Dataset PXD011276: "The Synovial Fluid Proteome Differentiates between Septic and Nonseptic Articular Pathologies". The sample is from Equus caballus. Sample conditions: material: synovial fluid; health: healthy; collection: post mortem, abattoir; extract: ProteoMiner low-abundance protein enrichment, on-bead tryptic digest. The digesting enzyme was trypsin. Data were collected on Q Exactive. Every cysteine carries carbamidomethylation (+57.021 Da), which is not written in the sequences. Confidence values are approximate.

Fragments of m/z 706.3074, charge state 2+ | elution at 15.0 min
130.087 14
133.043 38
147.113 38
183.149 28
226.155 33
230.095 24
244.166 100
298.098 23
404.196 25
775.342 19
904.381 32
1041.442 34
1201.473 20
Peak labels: y(1)+ +K 147.113, y(2)+ +P 244.166, y(3)+ +C 404.196, y(6)+ +NQE 775.342, y(7)+ +E 904.381, y(8)+ +H 1041.442, y(9)+ +C 1201.473, y(1)-NH3+ 130.087, y(2)-H2O+ 226.155, a(2)+ 183.149, internal CH 298.098, imm. C(cam) 133.043
Top hit: LPCHENQECPK (99%)
Modified residues: only the fixed ones
Elemental formula: C57H90N18O20S2
Monoisotopic mass: 1410.6020 Da
Mass error: -1.3 ppm
Matched intensity: 94%
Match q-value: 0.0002
From protein: Fibulin-1 (FBLN1, A0A5F5PHD4)
Location: 574-584
Order not fixed by the main ion series: L1-P2, N6-E8